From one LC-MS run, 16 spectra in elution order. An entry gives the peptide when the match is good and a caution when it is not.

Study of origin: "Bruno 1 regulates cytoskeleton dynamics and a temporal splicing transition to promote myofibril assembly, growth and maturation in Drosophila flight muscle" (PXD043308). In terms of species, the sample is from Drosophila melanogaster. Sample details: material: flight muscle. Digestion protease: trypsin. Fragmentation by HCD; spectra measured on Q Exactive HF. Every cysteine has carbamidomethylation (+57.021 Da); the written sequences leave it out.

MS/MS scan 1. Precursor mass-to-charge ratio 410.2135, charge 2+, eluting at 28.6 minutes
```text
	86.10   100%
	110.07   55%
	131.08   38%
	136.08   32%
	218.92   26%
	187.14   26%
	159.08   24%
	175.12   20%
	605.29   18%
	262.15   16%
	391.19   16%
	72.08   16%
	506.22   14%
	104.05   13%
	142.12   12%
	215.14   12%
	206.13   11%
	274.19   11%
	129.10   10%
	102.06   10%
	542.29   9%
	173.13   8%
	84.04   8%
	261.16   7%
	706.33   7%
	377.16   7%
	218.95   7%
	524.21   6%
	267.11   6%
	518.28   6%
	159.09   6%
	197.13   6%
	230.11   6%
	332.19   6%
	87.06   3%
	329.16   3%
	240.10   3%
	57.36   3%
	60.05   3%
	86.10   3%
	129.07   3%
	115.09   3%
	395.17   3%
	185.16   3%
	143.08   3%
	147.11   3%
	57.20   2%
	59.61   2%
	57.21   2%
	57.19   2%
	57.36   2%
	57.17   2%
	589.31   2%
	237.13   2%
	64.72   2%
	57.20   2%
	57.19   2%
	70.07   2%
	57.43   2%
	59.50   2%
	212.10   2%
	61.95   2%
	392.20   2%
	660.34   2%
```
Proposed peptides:
* ITVDESR (very high)
PTMs: none; Backbone bonds with an ion: 6 of 6; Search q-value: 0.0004; Measured neutral mass: 818.412 Da
Annotation:
  86.10 immonium L/I
  187.14 a2
  175.12 y1
  605.29 y5
  262.15 y2
  391.19 y3
  72.08 immonium V
  506.22 y4
  215.14 b2
  102.06 immonium E
  84.04 immonium E-H2O
  706.33 y6
  197.13 b2-H2O
  60.05 immonium S

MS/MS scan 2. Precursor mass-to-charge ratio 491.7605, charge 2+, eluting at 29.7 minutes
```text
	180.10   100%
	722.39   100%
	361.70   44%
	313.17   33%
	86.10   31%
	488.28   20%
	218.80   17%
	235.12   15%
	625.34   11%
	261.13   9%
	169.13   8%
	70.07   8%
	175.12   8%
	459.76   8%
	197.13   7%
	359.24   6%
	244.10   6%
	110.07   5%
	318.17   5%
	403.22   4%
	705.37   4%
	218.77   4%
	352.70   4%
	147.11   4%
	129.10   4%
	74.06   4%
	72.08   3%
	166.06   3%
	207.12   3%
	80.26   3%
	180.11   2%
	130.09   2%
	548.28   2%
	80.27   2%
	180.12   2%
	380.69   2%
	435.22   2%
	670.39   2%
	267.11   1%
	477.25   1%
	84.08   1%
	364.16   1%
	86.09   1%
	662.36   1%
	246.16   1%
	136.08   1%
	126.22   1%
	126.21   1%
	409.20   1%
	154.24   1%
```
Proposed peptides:
* LM(ox)PHELAR (very high)
PTMs: oxidation on M2; Backbone bonds with an ion: 7 of 7; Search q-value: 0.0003; Measured neutral mass: 981.506 Da
Annotation:
  722.39 y6
  361.70 y6++
  313.17 y5++
  86.10 immonium L/I
  488.28 y4
  235.12 internal PH
  625.34 y5
  261.13 b2
  70.07 immonium P
  175.12 y1
  459.76 precursor-CH4SO++
  197.13 b2-CH4SO
  359.24 y3
  110.07 immonium H
  403.22 y7-CH4SO++
  705.37 y6-NH3
  352.70 y6-H2O++
  207.12 internal PH-CO
  548.28 internal PHELA
  435.22 y7++
  267.11 internal HE
  364.16 internal PHE
  246.16 y2

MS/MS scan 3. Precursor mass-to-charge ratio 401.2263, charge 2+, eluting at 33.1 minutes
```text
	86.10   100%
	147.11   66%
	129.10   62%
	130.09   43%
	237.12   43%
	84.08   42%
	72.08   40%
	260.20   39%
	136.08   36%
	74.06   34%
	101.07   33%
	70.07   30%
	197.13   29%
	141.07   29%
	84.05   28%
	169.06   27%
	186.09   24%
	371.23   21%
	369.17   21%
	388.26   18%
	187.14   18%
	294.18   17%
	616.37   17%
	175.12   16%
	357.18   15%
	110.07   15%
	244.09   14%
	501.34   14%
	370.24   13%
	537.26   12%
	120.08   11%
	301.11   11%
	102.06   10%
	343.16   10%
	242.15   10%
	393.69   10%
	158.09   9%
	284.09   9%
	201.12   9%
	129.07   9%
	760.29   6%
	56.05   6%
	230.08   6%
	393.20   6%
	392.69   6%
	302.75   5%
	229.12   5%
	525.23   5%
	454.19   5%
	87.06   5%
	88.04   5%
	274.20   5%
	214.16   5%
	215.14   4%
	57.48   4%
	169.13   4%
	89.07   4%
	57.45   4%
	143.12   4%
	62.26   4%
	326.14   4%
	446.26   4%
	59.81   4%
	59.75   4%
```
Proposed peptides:
* ANDLQLK (very high)
PTMs: none; Backbone bonds with an ion: 5 of 6; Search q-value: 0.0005; Measured neutral mass: 800.438 Da
Annotation:
  86.10 immonium L/I
  147.11 y1
  129.10 y1-H2O
  130.09 y1-NH3
  84.08 immonium K-NH3
  260.20 y2
  101.07 immonium Q
  84.05 immonium Q-NH3
  169.06 b2-NH3
  186.09 b2
  371.23 y3-NH3
  388.26 y3
  616.37 y5
  357.18 internal DLQ
  501.34 y4
  370.24 y3-H2O
  301.11 b3
  343.16 internal NDL
  158.09 a2
  284.09 b3-NH3
  525.23 b5-NH3
  87.06 immonium N
  88.04 immonium D

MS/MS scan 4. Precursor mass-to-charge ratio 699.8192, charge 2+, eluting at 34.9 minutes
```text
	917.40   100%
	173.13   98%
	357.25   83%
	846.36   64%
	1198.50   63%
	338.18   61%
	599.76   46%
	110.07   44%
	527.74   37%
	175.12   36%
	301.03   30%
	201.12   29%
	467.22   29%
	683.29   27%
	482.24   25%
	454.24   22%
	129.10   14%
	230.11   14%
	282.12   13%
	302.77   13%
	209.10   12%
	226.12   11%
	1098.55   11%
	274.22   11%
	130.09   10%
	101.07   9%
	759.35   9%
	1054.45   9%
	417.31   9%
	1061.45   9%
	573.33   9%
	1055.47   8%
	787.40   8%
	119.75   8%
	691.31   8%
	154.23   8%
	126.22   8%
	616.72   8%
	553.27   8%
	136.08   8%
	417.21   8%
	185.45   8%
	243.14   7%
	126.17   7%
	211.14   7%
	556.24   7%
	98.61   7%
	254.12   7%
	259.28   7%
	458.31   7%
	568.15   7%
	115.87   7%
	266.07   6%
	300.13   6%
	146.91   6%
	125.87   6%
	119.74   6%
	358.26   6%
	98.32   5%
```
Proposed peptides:
* TVSGHAYTDEYR (very high)
PTMs: none; Backbone bonds with an ion: 9 of 11; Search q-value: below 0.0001; Measured neutral mass: 1397.624 Da
Annotation:
  917.40 y7
  173.13 a2
  846.36 y6
  1198.50 y10
  338.18 y2
  599.76 y10++
  110.07 immonium H
  527.74 y8++
  175.12 y1
  201.12 b2
  467.22 y3
  683.29 y5
  482.24 b5
  454.24 a5
  282.12 internal SGH
  209.10 internal HA
  1054.45 y8
  1061.45 b10
  691.31 precursor-NH3++
  553.27 b6
  136.08 immonium Y
  556.24 y9++

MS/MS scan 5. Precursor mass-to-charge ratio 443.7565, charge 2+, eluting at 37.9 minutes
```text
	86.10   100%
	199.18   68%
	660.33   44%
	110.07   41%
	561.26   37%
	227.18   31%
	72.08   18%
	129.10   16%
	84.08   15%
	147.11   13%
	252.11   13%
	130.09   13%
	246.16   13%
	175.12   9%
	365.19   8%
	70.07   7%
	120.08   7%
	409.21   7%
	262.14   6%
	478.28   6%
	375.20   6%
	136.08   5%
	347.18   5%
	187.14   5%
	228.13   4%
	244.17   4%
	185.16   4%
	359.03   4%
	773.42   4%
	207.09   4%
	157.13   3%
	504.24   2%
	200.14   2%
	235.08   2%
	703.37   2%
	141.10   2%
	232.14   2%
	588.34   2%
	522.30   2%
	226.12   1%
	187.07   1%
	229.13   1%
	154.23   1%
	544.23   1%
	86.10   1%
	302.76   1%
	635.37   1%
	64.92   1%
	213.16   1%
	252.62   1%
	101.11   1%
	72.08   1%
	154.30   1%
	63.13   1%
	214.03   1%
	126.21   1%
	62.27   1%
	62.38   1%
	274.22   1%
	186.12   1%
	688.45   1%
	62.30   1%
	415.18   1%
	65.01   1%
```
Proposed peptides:
* LLVGEEAR (high)
PTMs: none; Backbone bonds with an ion: 7 of 7; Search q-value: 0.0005; Measured neutral mass: 885.498 Da
Annotation:
  86.10 immonium L/I
  199.18 a2
  660.33 y6
  561.26 y5
  227.18 b2
  72.08 immonium V
  246.16 y2
  175.12 y1
  375.20 y3
  185.16 internal LV-CO
  773.42 y7
  504.24 y4
  187.07 internal GE
  229.13 y2-NH3
  544.23 y5-NH3
  213.16 internal LV
  252.62 y4++
  415.18 internal VGEE

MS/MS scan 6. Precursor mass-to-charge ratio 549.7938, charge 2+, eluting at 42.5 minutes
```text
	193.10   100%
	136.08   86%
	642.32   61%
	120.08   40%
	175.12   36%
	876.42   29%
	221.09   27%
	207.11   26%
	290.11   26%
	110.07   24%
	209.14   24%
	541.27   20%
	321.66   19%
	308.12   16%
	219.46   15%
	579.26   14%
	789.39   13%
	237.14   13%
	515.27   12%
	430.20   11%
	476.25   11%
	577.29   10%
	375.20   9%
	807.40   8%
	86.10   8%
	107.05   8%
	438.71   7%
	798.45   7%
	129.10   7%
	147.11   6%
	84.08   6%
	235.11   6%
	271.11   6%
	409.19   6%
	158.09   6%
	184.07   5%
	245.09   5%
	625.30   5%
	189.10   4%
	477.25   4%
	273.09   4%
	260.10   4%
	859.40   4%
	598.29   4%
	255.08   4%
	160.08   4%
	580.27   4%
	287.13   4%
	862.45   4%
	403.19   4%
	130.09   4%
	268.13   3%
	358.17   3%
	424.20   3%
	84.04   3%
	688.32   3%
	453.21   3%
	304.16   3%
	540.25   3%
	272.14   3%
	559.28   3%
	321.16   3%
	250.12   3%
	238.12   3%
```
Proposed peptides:
* HVGLIPGM(ox)MK (low)
* HVGLIPGMM(ox)K (very low)
Localization is not certain.
Measured neutral mass: 1097.573 Da
Annotation for the first candidate:
  110.07 immonium H
  209.14 a2
  541.27 precursor-NH3++
  579.26 y5
  237.14 b2
  515.27 y5-CH4SO
  86.10 immonium L/I
  798.45 y8-CH4SO
  129.10 y1-H2O
  147.11 y1
  84.08 immonium K-NH3
  862.45 y8
  130.09 y1-NH3

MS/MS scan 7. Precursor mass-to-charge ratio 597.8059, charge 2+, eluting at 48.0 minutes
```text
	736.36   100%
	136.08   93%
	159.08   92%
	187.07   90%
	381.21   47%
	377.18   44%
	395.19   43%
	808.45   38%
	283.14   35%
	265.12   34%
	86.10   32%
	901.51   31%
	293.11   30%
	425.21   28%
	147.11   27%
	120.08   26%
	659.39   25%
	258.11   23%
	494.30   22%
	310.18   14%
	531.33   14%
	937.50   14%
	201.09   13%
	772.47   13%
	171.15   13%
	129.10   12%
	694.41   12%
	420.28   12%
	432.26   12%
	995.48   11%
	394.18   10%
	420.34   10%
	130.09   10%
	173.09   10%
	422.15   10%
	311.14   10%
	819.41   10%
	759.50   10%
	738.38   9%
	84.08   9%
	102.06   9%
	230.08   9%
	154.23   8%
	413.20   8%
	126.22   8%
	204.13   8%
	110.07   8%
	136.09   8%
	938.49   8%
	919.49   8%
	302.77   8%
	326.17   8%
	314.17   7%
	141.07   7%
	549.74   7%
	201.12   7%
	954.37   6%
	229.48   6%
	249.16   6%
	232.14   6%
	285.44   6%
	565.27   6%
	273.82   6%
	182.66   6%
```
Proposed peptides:
* DAAENSLIAYK (very high)
PTMs: none; Backbone bonds with an ion: 8 of 10; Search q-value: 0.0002; Measured neutral mass: 1193.597 Da
Annotation:
  136.08 immonium Y
  159.08 a2
  187.07 b2
  381.21 y3
  808.45 y7
  86.10 immonium L/I
  147.11 y1
  258.11 b3
  494.30 y4
  310.18 y2
  937.50 y8
  201.09 internal AE
  129.10 y1-H2O
  694.41 y6
  130.09 y1-NH3
  173.09 internal AE-CO
  84.08 immonium K-NH3
  102.06 immonium E
  919.49 y8-H2O
  201.12 internal SL

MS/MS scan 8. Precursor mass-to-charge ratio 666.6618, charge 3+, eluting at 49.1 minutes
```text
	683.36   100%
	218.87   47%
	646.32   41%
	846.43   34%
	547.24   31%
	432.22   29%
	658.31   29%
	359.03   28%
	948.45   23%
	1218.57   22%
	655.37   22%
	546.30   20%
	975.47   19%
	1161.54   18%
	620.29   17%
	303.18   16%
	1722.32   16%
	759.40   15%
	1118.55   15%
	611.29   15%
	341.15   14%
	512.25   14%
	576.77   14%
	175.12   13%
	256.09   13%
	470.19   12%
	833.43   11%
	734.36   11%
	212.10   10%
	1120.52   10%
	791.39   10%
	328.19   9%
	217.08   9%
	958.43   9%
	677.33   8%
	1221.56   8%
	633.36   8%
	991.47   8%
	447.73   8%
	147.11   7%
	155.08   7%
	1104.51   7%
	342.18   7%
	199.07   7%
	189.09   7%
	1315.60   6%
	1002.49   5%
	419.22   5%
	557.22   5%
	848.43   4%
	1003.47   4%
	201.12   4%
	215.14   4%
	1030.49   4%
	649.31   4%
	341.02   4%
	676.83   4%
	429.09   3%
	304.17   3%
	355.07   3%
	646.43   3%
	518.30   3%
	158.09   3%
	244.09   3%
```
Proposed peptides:
* FRLEHPGGEESLVDEAGR (very high)
PTMs: none; Backbone bonds with an ion: 13 of 17; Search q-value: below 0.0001; Measured neutral mass: 1996.964 Da
Annotation:
  683.36 b5
  646.32 y6
  846.43 y8
  547.24 y5
  432.22 y4
  658.31 y13++
  1218.57 y12
  655.37 a5
  546.30 b4
  975.47 y9
  1161.54 y11
  620.29 b11++
  303.18 y3
  759.40 y7
  611.29 b11-H2O++
  341.15 internal PGGE
  512.25 b9++
  576.77 b10++
  175.12 y1
  470.19 internal PGGEE
  212.10 internal PGG
  328.19 internal LVD
  217.08 internal ES
  1221.56 b11-H2O
  447.73 b8++
  155.08 internal PG
  1104.51 y10
  342.18 b5++
  199.07 internal ES-H2O
  189.09 internal ES-CO
  1315.60 y13
  419.22 b7++
  557.22 internal PGGEES
  201.12 internal SL
  649.31 y13-H2O++
  676.83 b12++
  158.09 y1-NH3
  244.09 internal GGE

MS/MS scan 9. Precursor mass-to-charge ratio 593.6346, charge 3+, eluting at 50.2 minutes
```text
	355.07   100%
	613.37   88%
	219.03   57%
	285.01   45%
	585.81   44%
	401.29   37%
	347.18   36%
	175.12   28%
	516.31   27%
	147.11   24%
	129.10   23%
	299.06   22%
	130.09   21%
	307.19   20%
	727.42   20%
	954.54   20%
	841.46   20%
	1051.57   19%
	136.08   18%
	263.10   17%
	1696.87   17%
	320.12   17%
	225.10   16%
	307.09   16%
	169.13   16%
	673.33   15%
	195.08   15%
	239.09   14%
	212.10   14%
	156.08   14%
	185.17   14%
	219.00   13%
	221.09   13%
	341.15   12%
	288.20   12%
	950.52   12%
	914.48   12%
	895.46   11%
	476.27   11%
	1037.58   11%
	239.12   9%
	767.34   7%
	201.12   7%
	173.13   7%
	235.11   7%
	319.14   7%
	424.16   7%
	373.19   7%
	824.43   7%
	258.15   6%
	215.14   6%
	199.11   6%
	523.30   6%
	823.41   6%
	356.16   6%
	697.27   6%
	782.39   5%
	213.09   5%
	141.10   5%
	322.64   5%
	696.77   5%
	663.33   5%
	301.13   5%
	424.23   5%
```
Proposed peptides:
* NPEISHM(ox)LNNPDLLR (very high)
PTMs: oxidation on M7; Backbone bonds with an ion: 11 of 14; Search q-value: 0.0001; Measured neutral mass: 1777.882 Da
Annotation:
  613.37 y5
  401.29 y3
  175.12 y1
  516.31 y4
  307.19 y5++
  727.42 y6
  954.54 y8
  841.46 y7
  195.08 b2-NH3
  212.10 b2
  341.15 b3
  288.20 y2
  1037.58 y9-CH4SO
  824.43 y7-NH3
  663.33 y11++

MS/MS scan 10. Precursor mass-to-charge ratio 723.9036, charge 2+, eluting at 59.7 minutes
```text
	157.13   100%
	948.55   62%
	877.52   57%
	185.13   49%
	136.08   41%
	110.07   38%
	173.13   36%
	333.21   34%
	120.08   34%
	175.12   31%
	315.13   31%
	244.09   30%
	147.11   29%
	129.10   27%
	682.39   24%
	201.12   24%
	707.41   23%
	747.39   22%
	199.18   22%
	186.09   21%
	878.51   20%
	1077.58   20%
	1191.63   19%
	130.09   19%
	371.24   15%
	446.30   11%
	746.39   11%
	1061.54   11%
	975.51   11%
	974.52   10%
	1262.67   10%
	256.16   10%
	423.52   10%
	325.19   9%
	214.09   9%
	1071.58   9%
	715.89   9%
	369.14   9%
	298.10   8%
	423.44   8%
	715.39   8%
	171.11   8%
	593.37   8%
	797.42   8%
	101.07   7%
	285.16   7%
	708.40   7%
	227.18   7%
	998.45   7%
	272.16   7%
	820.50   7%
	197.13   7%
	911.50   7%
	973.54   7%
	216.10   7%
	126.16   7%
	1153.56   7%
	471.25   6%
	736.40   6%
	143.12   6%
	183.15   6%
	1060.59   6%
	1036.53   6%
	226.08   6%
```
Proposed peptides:
* AIANEAGINFISVK (very high)
PTMs: none; Backbone bonds with an ion: 11 of 13; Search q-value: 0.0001; Measured neutral mass: 1445.793 Da
Annotation:
  157.13 a2
  948.55 y9
  877.52 y8
  185.13 b2
  173.13 internal IS-CO
  333.21 y3
  120.08 immonium F
  315.13 internal ANE
  244.09 internal NE
  147.11 y1
  129.10 y1-H2O
  201.12 internal IS
  707.41 y6
  186.09 internal AN
  1077.58 y10
  1191.63 y11
  130.09 y1-NH3
  446.30 y4
  1262.67 y12
  256.16 b3
  715.89 precursor-NH3++ isotope
  715.39 precursor-NH3++
  171.11 internal GI
  593.37 y5
  285.16 internal GIN
  820.50 y7
  216.10 internal NE-CO
  143.12 internal GI-CO
  1060.59 y10-NH3
  226.08 internal NE-H2O

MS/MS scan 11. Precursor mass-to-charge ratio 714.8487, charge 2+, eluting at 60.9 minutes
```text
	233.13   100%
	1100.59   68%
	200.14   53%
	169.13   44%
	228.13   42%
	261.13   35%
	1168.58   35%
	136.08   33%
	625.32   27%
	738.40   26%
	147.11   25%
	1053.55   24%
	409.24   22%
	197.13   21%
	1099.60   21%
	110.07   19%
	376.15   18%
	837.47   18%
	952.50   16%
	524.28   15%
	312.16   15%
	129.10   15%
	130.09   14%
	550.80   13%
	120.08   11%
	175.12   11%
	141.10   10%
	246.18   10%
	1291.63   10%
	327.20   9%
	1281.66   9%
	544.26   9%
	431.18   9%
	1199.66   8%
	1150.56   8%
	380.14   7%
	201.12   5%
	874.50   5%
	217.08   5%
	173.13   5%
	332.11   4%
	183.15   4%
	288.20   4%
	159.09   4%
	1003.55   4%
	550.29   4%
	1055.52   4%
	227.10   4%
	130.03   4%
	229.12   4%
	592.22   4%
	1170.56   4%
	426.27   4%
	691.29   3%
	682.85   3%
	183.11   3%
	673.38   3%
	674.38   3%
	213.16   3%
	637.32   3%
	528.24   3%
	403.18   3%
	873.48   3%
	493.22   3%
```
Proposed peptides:
* M(ox)LDTDVITDYVK (very high)
PTMs: oxidation on M1; Backbone bonds with an ion: 11 of 11; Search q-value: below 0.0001; Measured neutral mass: 1427.683 Da
Annotation:
  233.13 a2
  261.13 b2
  1168.58 y10
  136.08 immonium Y
  625.32 y5
  738.40 y6
  147.11 y1
  1053.55 y9
  409.24 y3
  197.13 b2-CH4SO
  376.15 b3
  837.47 y7
  952.50 y8
  524.28 y4
  312.16 b3-CH4SO
  129.10 y1-H2O
  130.09 y1-NH3
  246.18 y2
  1281.66 y11
  431.18 internal DTDV
  1150.56 y10-H2O
  217.08 internal DT
  332.11 internal DTD
  592.22 b5
  691.29 b6
  682.85 precursor-CH4SO++
  213.16 internal VI

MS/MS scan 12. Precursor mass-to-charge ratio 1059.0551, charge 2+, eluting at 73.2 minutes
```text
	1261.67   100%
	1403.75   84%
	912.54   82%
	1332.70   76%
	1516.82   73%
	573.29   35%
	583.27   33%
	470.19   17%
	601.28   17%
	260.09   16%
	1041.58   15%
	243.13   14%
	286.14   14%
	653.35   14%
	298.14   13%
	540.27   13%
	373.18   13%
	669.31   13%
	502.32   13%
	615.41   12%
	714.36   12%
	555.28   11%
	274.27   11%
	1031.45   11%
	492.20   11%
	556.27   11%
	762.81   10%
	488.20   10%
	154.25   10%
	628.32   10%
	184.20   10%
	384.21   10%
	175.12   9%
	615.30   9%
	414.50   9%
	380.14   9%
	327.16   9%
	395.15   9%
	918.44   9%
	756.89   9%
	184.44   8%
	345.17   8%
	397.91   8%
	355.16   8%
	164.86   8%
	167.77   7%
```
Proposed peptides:
* EVSDGIIAAGYEPEALEILK (high)
PTMs: none; Backbone bonds with an ion: 9 of 19; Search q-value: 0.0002; Measured neutral mass: 2116.096 Da
Annotation:
  1261.67 y11
  1403.75 y13
  912.54 y8
  1332.70 y12
  1516.82 y14
  573.29 a6
  583.27 b6-H2O
  470.19 b5-H2O
  601.28 b6
  260.09 internal SDG
  1041.58 y9
  243.13 internal LE
  286.14 internal DGI
  298.14 b3-H2O
  502.32 y4
  615.41 y5
  714.36 b7
  488.20 b5

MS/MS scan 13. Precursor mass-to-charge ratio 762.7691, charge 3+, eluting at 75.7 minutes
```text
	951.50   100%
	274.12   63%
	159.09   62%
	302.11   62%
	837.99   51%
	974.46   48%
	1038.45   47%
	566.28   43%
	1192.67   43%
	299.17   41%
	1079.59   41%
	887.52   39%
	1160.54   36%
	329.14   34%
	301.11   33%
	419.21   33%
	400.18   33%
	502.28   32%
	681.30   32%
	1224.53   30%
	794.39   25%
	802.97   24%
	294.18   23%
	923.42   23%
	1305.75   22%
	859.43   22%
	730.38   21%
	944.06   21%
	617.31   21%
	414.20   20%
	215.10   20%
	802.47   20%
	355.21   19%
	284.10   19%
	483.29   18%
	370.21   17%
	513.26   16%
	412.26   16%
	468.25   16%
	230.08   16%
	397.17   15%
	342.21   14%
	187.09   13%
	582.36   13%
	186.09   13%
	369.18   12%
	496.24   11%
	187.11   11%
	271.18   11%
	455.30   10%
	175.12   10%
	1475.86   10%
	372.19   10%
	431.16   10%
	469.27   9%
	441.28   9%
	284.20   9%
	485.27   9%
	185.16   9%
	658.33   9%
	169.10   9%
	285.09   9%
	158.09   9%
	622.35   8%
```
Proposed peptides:
* VDNALVAGAGLILKPTMSLQFK (very high)
PTMs: none; Backbone bonds with an ion: 13 of 21; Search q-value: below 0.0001; Measured neutral mass: 2285.285 Da
Annotation:
  951.50 y8
  837.99 y16++
  1192.67 y10
  299.17 internal NAL
  1079.59 y9
  887.52 y17++
  329.14 b3
  301.11 internal DNA
  419.21 y7-NH3++
  400.18 b4
  802.97 y15++ isotope
  294.18 y2
  1305.75 y11
  944.06 y18++
  414.20 internal DNAL
  215.10 b2
  802.47 y15++
  513.26 b5
  186.09 internal GAG
  496.24 b5-NH3
  187.11 a2
  1475.86 y13
  372.19 a4
  284.20 internal ALV
  485.27 a5
  622.35 y5
Probable co-eluting peptide: DWWDELDFPM(ox)R, 2+, precursor 763.32. Ions: y1 175.12, b2 302.11, y4 566.28, y5 681.30, y6 794.39, y7 923.42, y8 1038.45, y9 1224.53

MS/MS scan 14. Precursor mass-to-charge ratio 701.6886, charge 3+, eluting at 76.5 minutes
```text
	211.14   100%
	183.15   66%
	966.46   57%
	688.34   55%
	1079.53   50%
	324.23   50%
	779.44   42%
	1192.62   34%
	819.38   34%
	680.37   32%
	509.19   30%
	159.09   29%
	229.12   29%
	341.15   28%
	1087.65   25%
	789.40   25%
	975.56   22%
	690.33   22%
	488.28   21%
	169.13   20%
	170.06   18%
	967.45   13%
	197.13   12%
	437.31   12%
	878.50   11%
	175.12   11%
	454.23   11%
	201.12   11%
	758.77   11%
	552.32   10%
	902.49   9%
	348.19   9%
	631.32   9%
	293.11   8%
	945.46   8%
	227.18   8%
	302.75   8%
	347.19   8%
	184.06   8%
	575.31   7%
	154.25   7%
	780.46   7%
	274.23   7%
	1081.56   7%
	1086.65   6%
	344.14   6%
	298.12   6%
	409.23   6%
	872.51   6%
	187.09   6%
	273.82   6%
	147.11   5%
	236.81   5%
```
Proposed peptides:
* VEVPNEIYEQLVDEVAEK (high)
PTMs: none; Backbone bonds with an ion: 7 of 17; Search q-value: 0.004; Measured neutral mass: 2102.044 Da
Annotation:
  229.12 b2
  789.40 y7
  690.33 y6
  201.12 a2
  902.49 y8
  347.19 y3
  575.31 y5
  147.11 y1

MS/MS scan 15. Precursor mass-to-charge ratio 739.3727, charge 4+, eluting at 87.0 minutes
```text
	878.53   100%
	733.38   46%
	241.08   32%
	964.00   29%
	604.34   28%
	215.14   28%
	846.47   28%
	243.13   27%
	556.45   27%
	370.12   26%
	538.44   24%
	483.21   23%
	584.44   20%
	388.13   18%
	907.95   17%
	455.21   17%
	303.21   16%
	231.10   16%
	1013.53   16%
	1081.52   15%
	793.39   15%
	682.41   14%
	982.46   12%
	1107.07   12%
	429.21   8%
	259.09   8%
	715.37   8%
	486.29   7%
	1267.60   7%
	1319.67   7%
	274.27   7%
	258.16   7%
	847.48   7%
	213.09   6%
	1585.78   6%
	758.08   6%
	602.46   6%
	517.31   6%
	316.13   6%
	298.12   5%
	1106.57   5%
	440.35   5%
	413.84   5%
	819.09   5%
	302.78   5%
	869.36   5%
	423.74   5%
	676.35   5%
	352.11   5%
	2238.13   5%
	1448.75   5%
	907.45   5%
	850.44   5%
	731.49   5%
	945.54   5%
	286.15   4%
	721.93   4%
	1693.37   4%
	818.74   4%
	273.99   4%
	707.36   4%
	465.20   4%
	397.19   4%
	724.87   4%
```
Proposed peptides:
* EEEILEWVIDLHESTADVIESVDRK (very high)
PTMs: none; Backbone bonds with an ion: 15 of 24; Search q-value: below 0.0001; Measured neutral mass: 2953.462 Da
Annotation:
  733.38 y6
  241.08 b2-H2O
  964.00 y17++
  604.34 y5
  215.14 internal EI-CO
  846.47 y7
  243.13 internal EI
  370.12 b3-H2O
  483.21 b4-H2O
  388.13 b3
  303.21 y2
  231.10 a2
  1013.53 y18++
  793.39 y14++
  1107.07 y19++ isotope
  429.21 internal LEW
  259.09 b2
  715.37 y6-H2O
  1319.67 y12
  1585.78 y14
  517.31 y4
  316.13 internal EW
  298.12 internal EW-H2O
  1106.57 y19++
  423.74 y7++
  907.45 y16++
  945.54 y8
  724.87 y13++

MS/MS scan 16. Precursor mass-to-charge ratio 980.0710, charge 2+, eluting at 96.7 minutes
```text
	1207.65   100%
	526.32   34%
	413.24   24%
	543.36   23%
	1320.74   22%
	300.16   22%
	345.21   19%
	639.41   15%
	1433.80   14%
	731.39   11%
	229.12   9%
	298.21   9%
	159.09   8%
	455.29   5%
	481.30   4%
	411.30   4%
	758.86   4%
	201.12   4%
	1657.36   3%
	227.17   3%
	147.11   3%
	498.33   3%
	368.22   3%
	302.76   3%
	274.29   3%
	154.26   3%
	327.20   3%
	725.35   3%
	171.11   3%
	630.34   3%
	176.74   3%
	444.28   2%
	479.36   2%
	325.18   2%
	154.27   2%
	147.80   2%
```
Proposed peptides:
* DIALLLLPFFSADGIVVR (high)
PTMs: none; Backbone bonds with an ion: 7 of 17; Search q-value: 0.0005; Measured neutral mass: 1958.127 Da
Annotation:
  1207.65 y11
  526.32 b5
  413.24 b4
  543.36 y5
  1320.74 y12
  300.16 b3
  639.41 b6
  229.12 b2
  298.21 internal IAL
  411.30 internal IALL
  201.12 a2
  227.17 internal LL
  498.33 a5
  171.11 internal GI